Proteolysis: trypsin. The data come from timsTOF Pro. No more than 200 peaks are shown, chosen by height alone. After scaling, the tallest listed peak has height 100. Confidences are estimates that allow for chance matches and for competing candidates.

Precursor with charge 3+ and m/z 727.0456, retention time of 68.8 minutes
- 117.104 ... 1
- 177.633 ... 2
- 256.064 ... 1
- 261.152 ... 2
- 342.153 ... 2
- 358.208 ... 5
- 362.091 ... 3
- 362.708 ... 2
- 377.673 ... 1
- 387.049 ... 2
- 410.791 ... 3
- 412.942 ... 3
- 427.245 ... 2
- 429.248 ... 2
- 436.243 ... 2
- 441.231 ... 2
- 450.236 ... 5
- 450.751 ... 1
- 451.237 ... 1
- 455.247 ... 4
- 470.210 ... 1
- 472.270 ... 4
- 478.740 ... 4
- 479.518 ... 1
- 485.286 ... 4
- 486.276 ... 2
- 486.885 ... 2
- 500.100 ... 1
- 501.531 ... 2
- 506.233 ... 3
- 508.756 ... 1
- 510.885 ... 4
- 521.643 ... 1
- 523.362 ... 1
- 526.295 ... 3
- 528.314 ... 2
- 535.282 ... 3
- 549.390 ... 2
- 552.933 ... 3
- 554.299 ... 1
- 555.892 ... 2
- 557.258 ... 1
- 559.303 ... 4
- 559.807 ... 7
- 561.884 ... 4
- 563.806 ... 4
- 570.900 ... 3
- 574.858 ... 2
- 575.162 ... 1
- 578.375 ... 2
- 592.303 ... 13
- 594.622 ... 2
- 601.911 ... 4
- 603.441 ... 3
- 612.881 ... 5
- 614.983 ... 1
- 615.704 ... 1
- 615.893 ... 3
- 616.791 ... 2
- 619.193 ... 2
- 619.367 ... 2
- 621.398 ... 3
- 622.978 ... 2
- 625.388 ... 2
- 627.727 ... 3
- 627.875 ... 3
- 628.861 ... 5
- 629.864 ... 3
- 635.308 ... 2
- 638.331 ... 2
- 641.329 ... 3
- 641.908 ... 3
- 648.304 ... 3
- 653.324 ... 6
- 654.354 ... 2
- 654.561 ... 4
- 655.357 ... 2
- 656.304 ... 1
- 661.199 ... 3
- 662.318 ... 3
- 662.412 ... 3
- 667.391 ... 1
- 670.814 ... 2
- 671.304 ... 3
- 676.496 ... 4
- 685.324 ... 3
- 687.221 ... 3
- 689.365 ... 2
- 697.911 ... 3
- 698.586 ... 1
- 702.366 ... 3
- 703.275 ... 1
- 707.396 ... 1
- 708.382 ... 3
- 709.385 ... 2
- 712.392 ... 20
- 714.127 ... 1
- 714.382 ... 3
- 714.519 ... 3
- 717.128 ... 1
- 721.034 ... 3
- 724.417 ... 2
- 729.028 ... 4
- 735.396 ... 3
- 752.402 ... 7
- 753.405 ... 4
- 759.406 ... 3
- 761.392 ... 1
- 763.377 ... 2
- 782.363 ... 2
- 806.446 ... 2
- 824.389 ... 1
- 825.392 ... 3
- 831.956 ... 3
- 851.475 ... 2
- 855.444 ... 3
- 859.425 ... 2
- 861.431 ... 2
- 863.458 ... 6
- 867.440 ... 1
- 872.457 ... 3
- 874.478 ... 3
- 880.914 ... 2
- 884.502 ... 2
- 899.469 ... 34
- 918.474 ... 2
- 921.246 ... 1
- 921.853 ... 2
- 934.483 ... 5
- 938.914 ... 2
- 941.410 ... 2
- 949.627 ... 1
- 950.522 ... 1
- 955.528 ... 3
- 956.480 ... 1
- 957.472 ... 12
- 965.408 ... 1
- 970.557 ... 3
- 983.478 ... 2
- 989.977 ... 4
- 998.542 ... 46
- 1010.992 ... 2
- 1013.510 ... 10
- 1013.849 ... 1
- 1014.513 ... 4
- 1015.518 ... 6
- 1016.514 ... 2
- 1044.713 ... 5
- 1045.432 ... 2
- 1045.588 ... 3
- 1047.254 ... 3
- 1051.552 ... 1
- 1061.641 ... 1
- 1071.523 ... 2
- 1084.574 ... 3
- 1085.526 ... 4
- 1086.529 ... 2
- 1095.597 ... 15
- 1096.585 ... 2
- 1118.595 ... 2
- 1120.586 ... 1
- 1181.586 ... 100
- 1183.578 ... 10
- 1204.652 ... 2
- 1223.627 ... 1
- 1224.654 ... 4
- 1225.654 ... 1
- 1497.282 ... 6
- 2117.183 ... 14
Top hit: FGHLPTVFVPAGPM[Oxidation]PSGLPNK [99%]
Mods: oxidation on M14
Formula: C102H155N25O26S
Monoisotopic mass: 2178.1296 Da
Error: -6.7 ppm
Bond coverage: 14 of 20
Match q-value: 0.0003
Residues the ladder does not order: F1-H3, P5-T6, P15-S16, G17-L18, N20-K21
Peak annotations: 1181.586 -> y12, 998.542 -> b9, 899.469 -> b8, 712.392 -> y7, 1095.597 -> b10, 1013.510 -> y10, 752.402 -> b7, 653.324 -> b6, 450.236 -> b8++, 358.208 -> y3, 455.247 -> b4, 1014.513 -> y10 13C, 753.405 -> b7 13C, 478.740 -> y9++, 721.034 -> p-H2O+++, 714.382 -> y14++, 441.231 -> b8-H2O++, 427.245 -> a4, 342.153 -> b3, 528.314 -> y5, 261.152 -> y2, 859.425 -> y8, 1223.627 -> b12, 956.480 -> y9